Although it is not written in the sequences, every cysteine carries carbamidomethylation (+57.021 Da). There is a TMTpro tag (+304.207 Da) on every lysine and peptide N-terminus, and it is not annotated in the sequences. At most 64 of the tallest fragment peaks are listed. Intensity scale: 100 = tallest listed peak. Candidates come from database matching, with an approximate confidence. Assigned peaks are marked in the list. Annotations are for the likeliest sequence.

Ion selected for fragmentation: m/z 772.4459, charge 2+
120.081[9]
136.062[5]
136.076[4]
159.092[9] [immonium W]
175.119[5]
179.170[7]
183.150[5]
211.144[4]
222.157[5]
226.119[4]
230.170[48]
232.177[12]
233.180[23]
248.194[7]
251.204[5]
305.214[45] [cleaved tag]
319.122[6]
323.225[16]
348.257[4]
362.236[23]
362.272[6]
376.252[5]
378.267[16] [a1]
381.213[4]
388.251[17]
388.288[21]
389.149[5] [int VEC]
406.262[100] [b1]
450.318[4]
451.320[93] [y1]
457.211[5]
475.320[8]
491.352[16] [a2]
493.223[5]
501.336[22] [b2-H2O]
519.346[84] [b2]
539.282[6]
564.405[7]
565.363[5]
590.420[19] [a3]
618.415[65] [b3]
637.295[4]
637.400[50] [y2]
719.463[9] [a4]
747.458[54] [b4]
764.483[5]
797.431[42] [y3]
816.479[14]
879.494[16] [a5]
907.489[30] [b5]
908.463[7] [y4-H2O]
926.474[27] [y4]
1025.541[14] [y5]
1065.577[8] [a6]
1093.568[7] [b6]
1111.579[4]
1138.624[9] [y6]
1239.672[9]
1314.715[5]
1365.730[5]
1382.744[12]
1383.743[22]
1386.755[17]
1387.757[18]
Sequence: TLVECWK [0.99]
Molecular formula: C58[13C]14H116N12[15N]4O18S | Mass error: +3.1 ppm | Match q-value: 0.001 | Protein: DNA-dependent protein kinase catalytic subunit (Prkdc, P97313) | Residues: 2236-2242 | Protein's organism: Mus musculus | Order taken from the database: none

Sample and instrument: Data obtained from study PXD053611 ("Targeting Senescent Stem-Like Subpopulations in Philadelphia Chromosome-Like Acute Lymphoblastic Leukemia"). The sample comes from Mus musculus. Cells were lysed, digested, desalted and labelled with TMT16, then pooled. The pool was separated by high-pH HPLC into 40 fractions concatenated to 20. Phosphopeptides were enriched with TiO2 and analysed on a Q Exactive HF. Experimental condition: run type: fraction series; material: leukemia cells from xenograft; health: CRLF2-rearranged Ph-like B-cell acute lymphoblastic leukemia; treatment: ruxolitinib in vivo; extract: TiO2 phosphopeptide enrichment; mixed channels: ruxolitinib 0, 3, 7, 28, 56 days in two xenograft models; fraction: 19. Cleavage enzyme: trypsin. The peptide ions were fragmented by HCD; the mass spectrometer was Q Exactive HF.